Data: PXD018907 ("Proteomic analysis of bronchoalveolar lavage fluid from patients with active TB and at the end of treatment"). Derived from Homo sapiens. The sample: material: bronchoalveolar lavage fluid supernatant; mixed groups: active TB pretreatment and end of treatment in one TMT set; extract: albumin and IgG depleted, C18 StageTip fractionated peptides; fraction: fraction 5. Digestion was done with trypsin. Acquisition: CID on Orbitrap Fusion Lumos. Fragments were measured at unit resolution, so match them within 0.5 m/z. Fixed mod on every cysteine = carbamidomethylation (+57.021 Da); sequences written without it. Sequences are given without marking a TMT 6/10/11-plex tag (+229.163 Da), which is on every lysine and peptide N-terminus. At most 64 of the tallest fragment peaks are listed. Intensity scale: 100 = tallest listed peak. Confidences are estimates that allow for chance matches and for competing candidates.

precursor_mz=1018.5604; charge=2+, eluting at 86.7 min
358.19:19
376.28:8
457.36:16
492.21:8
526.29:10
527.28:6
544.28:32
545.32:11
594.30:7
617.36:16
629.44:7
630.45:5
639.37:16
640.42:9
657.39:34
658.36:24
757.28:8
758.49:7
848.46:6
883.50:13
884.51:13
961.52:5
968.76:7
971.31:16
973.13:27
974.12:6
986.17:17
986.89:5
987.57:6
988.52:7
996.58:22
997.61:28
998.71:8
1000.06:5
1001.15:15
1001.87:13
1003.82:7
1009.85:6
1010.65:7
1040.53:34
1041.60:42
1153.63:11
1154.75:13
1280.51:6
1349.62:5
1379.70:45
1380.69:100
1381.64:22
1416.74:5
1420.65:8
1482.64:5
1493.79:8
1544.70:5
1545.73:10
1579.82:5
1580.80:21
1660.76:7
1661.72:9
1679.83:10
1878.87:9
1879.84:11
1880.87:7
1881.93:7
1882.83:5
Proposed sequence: QVSLPELPGEYSMK (99%)
Chemical formula: C86[13C]8H152N18[15N]2O27S
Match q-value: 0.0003
Source protein: Alpha-2-macroglobulin (A2M, P01023)
Position in protein: 1302-1315
Organism: Homo sapiens
Measured neutral mass: 2035.106 Da
Cleavage: one end was not made by the enzyme
Fragment ions:
358.19  b(1)
376.28  y(1)
457.36  b(2)
526.29  b(3)-H2O
544.28  b(3)
545.32  b(3) isotope
594.30  y(3)
629.44  a(4)
639.37  b(4)-H2O
657.39  b(4)
757.28  y(4)
883.50  b(6)
996.58  b(7)
1040.53  y(7)
1153.63  y(8)
1379.70  y(10)
1579.82  y(12)
1660.76  b(13)